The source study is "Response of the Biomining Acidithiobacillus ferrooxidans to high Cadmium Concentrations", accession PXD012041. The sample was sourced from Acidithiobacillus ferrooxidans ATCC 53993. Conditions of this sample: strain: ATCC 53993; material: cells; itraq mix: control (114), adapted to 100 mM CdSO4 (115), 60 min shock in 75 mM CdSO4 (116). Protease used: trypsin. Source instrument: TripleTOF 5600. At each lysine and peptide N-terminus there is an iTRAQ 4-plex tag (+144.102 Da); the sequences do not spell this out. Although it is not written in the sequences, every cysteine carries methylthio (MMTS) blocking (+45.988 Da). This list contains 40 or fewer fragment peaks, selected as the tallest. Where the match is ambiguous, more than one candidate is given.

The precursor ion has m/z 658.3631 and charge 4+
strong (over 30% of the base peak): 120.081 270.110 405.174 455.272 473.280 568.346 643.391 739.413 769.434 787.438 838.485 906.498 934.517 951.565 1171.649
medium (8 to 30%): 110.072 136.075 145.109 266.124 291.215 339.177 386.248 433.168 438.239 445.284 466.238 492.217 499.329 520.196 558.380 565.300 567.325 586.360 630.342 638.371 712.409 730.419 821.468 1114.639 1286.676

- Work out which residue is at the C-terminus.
  Arginine [R].

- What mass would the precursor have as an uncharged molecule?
  The expression (m/z − 1.00728) × 4 evaluates to 2629.423 Da.

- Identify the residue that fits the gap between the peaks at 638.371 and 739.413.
  They sit 101.042 apart, and that matches threonine (T) (residue mass 101.048).

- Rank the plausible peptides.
  IQSLGSGFIISPDGYIVTAGHVVR
How sure: confident

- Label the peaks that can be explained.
  Imm-H at 110.072 | Imm-F at 120.081 | Imm-Y at 136.075 | whole tag at 145.109 | internal-AGH at 266.124 | b2 at 386.248 | internal-PDGY at 433.168 | a3 at 445.284 | b3-H2O at 455.272 | b3 at 473.280 | y5 at 567.325 | b4-H2O at 568.346 | b4 at 586.360 | y6 at 638.371 | b5 at 643.391 | b6-H2O at 712.409 | b6 at 730.419 | y7 at 739.413 | b7-H2O at 769.434 | b7 at 787.438 | y8-NH3 at 821.468 | y8 at 838.485 | b8 at 934.517 | y9 at 951.565 | y10 at 1114.639 | y11 at 1171.649 | y12 at 1286.676

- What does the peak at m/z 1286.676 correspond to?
  At m/z 1286.676: y12, corresponding to the last 12 residues (DGYIVTAGHVVR), charge 1+.